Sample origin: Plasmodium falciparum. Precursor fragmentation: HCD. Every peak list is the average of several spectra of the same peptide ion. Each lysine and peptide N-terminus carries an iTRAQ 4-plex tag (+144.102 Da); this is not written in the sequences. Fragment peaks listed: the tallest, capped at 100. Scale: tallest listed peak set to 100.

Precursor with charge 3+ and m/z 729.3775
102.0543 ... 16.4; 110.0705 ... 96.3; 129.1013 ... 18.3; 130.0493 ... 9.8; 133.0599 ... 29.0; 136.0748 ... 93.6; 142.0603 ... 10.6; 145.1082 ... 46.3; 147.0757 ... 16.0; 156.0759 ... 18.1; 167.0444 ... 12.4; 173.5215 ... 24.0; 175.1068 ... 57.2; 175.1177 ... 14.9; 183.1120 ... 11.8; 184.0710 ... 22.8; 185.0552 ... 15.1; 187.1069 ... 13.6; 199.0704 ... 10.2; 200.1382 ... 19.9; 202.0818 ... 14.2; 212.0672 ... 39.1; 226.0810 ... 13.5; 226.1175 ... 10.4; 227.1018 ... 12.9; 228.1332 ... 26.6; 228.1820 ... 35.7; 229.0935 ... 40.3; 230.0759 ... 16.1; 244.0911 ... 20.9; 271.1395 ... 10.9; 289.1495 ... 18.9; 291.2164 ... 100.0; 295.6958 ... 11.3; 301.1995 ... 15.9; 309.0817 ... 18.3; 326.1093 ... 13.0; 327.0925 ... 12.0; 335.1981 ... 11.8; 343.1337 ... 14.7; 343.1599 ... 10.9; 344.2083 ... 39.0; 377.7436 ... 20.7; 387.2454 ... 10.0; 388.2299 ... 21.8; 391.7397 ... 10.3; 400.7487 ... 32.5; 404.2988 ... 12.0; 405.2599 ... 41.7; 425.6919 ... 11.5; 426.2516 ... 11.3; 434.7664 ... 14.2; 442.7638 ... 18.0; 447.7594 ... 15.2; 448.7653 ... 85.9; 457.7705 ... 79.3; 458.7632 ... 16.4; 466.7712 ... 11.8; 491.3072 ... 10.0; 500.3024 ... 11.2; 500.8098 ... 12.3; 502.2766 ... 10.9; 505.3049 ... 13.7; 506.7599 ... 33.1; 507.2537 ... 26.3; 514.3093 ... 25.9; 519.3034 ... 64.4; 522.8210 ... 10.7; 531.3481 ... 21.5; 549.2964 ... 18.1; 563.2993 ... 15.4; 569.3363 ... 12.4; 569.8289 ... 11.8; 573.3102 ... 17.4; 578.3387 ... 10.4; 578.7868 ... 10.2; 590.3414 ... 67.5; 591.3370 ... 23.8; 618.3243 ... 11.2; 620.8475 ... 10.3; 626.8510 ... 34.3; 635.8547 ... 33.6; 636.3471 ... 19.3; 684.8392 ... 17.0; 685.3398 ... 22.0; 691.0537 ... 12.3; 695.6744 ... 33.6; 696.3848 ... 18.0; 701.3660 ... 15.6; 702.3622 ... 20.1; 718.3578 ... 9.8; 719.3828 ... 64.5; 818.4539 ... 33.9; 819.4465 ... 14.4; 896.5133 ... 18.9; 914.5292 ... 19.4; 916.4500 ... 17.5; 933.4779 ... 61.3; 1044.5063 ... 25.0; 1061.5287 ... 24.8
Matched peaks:
y1 +K	291.2164
y2 +N	405.2599
y3 +N	519.3034
y4 +A	590.3414
y5 +E	719.3828
y6 +V	818.4539
y7 +D	933.4779
y8 +Q	1061.5287
y11²⁺ +LNI	701.3660
b2 +KN	531.3481
b6²⁺	506.7599
b7²⁺ +I	563.2993
b9²⁺ +QD	684.8392
y2-H2O	387.2454
y2-NH3	388.2299
y3-NH3	502.2766
y4-NH3	573.3102
y5-NH3	702.3622
y7-NH3	916.4500
y8-NH3	1044.5063
b4-H3PO4²⁺	344.2083
b5-H3PO4²⁺	400.7487
b6-H3PO4	914.5292
b6-H3PO4²⁺	457.7705
b8-H3PO4²⁺	578.3387
b8-H2O²⁺	618.3243
b9-H3PO4²⁺	635.8547
int QDV	343.1599
E immonium	102.0543
tag ion	145.1082
b6²⁺ isotope	507.2537
y4 isotope	591.3370
b9-H3PO4²⁺ isotope	636.3471
b9²⁺ isotope	685.3398
y6 isotope	819.4465
Sequence: KNSS(ph)LNIQDVEANNK - likely, 80%; or KNS(ph)SLNIQDVEANNK - unlikely, 20%